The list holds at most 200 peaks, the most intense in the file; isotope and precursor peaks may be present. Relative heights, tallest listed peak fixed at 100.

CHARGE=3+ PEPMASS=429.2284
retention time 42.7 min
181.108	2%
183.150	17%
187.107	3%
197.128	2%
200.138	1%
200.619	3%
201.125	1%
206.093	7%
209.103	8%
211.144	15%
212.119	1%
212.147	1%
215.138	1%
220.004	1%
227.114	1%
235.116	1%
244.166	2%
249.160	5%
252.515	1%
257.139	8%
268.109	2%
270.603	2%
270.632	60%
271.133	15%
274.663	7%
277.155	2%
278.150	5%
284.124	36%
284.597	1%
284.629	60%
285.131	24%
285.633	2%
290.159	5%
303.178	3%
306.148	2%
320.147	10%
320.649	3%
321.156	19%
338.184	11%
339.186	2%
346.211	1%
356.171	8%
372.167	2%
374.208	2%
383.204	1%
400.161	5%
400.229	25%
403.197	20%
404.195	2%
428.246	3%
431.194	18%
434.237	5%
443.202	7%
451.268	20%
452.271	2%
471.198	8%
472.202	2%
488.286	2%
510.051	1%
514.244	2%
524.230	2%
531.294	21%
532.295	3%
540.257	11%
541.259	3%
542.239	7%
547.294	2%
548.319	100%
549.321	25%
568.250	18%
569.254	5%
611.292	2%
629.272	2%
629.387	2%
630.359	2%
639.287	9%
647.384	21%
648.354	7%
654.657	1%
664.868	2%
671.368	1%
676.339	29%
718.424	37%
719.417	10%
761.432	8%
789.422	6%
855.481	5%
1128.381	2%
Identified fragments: int HA-28 (181.108); int PL-28 (183.150); int VP (197.128); int HA (209.103); int PL (211.144); int PL isotope (212.147); int LY-28 (249.160); int FH-28 (257.139); y4^2 (274.663); int LY (277.155); b3 (284.124); b5^2 (284.629); int FH (285.131); b6^2 (320.147); b6^2 isotope (320.649); y2-17 (321.156); y2 (338.184); y2 isotope (339.186); int FHA (356.171); int PLY (374.208); int DFH (400.161); a4 (403.197); b4 (431.194); y3-17 (434.237); y3 (451.268); y3 isotope (452.271); int ADFH (471.198); int ADFH isotope (472.202); y4-17 (531.294); y4-17 isotope (532.295); a5 (540.257); a5 isotope (541.259); y4 (548.319); y4 isotope (549.321); b5 (568.250); b5 isotope (569.254); a6 (611.292); y5-17 (630.359); b6 (639.287); y5 (647.384); y6 (718.424); y7 (855.481)
Match: PADFHAVPLYR [0.99]
Precursor mass error: +1.4 ppm | Matched intensity: 70% | Bond coverage: 7 of 10 | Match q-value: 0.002 | Protein match: Dynein heavy chain (LMXM_28_2880, E9B0B0) | Species: Leishmania mexicana | Observed mass: 1284.663 Da | Residues the ladder does not order: P1-D3, Y10-R11

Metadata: The specimen is from Leishmania mexicana MHOM/GT/2001/U1103. The protease here was trypsin. Which instrument and fragmentation? Q Exactive and HCD.